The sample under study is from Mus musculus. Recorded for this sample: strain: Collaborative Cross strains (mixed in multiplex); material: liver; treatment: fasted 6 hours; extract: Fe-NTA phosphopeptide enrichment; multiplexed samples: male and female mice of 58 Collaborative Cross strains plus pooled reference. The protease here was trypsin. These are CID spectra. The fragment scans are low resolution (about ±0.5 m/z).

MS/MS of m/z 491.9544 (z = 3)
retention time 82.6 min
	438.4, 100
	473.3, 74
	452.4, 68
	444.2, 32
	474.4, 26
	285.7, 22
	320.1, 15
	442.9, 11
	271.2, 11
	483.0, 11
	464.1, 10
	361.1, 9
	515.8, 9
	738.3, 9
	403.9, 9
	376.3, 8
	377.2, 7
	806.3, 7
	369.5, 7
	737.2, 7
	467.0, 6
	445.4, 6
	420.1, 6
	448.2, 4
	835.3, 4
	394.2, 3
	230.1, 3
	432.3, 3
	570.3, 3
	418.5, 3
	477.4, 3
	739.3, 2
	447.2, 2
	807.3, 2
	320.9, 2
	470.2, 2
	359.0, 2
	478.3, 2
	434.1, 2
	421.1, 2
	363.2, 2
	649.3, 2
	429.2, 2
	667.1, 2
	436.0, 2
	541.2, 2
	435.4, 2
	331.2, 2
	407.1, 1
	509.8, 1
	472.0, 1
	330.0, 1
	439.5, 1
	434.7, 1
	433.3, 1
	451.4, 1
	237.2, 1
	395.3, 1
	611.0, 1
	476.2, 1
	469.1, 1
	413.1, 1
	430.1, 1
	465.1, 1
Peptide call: [TMT6plex]-TLPPVS[Phospho]PPK[TMT6plex] - high, 99%
Formula: C60[13C]8H115N12[15N]2O19P | Bonds covered: 6 of 8 | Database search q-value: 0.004 | Protein match: Eukaryotic translation initiation factor 4 gamma 1 (Eif4g1, Q6NZJ6) | Precursor neutral mass: 1472.841 Da
Interpreted peaks: 376.3 -> y1, 473.3 -> y2, 570.3 -> y3, 285.7 -> y3++, 737.2 -> y4, 515.8 -> y7++, 444.2 -> b2, 271.2 -> b3++, 403.9 -> b6-H3PO4++, 320.1 -> b4++ or y4-H3PO4++, 452.4 -> b7-H3PO4++ or b6++, 445.4 -> b2 13C, 474.4 -> y2 13C